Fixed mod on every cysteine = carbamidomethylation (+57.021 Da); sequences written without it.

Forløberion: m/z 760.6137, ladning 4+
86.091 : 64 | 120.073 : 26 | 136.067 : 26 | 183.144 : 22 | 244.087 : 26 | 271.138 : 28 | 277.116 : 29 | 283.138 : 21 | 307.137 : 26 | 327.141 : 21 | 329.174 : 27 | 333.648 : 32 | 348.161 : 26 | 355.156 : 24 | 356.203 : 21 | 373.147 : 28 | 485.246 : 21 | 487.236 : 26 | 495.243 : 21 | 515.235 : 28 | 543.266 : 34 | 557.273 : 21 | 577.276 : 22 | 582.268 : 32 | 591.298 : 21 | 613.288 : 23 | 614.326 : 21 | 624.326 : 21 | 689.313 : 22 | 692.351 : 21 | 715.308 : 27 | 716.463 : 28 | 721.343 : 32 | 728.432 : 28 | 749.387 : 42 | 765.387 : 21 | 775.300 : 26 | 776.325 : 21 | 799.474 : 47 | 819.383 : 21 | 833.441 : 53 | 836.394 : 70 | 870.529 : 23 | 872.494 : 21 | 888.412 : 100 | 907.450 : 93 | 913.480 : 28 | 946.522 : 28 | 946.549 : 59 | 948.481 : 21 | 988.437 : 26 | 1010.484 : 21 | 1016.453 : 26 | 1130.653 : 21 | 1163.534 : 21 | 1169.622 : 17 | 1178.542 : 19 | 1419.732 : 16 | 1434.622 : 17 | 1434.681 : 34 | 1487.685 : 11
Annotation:
- b9 2+, 582.268
- y5, 591.298
- y6, 692.351
- y7, 749.387
- b6, 775.300
- y8-NH3, 819.383
- b7, 888.412
- y9, 907.450
- b17 2+, 1010.484
- b8, 1016.453
- b9, 1163.534
- y14, 1419.732
- b12, 1434.622
Proposed sequence: RNENCTLQFEAAWALTNIASGTSQQTK
Certainty: strong, 90%
PTMs: only the fixed ones
Elemental formula: C128H203N39O45S
Mass error: -8.5 ppm
Bonds covered: 11 of 26
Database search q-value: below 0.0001
From protein: Importin subunit alpha-7 (KPNA6, O60684)
Protein positions: 135-161
Neutral mass: 3038.426 Da
Order not fixed by the main ion series: R1-T6, E10-A12, A14-N17, A19-S20, S23-K27

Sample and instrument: Material from Homo sapiens was analysed. Deep one-shot shotgun proteome profiling of a human induced pluripotent stem cell line using a two-meter monolithic silica C18 capillary column without prefractionation. Measurements were done in triplicate to build a customized protein database; there are no experimental groups. Sample details: strain: induced pluripotent stem cell line 606A1, passage 46; material: cell lysate. For digestion, trypsin was used. Instrument: TripleTOF 5600.